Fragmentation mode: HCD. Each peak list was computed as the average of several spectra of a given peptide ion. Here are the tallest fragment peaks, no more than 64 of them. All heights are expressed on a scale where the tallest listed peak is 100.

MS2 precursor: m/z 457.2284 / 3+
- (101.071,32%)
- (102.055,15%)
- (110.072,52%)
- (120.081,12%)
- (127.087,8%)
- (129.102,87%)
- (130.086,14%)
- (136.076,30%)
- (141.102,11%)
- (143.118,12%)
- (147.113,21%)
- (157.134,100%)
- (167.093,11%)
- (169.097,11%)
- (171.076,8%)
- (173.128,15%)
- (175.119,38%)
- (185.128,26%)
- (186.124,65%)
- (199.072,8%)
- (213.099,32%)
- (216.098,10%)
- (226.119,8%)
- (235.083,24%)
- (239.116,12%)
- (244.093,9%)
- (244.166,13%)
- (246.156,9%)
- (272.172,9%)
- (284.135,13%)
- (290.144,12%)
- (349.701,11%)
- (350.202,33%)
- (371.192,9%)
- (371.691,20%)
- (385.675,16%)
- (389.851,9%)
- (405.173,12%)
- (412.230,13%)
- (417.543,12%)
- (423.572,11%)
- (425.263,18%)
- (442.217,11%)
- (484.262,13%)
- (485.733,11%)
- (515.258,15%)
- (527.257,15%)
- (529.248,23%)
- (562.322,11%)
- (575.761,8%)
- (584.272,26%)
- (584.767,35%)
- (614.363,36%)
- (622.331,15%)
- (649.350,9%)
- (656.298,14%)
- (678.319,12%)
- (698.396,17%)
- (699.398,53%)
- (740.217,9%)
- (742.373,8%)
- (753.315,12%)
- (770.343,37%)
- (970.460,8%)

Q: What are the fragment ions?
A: {"101.07": "imm. Q", "102.06": "imm. E", "110.07": "imm. H", "157.13": "a2", "185.13": "b2", "213.10": "y1", "284.14": "y2", "385.68": "y6(2+)", "412.23": "y3", "442.22": "y7(2+)", "485.73": "y8(2+)", "527.26": "y4", "529.25": "y9(2+)", "584.27": "y10-H2O(2+)", "584.77": "y10-NH3(2+)", "656.30": "y5", "753.32": "y6-NH3", "770.34": "y6", "970.46": "y8"}

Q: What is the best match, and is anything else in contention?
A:
* ALQSSINEDKAH(+57.02): 99%

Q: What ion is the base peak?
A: m/z 157.134 is due to a2, that is, the first 2 residues (AL), charge 1+, minus CO.

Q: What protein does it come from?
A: UPF0352 protein YejL (yejL, P0AD24), residues 64 to 75.

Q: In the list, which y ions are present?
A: y1, y2, y3, y4, y5, y6, y7, y8 and y9.

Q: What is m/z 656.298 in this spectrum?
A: mz=656.298; ion=y5; description=the last 5 residues (EDKAH), charge 1+